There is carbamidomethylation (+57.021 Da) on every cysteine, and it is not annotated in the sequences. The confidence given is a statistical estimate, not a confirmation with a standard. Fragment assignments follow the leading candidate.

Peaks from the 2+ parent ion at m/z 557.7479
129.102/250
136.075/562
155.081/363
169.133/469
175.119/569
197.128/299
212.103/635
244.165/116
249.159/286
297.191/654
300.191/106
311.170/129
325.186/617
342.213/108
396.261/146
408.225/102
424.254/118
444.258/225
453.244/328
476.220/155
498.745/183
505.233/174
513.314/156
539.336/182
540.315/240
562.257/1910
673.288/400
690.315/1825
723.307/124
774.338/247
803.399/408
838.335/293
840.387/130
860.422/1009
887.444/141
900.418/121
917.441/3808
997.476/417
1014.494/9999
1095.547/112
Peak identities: 136.075 -> immonium Y, 838.335 -> y6, 249.159 -> a2, 129.102 -> y1-H2O, 774.338 -> y6-CH4SO, 476.220 -> y7++, 723.307 -> y5
Peptide call: YLDYHM[Oxidation]EK
Posterior probability: 0.90
Molecular formula: C50H71N11O16S
Cleavages seen: 3 of 7
Precursor neutral mass: 1113.481 Da
Order taken from the database: Y4-K8

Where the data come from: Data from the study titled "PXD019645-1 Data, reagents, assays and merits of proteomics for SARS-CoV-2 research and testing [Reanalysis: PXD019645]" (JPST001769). The proteins underwent trypsin digestion. MS used: Orbitrap Fusion Lumos.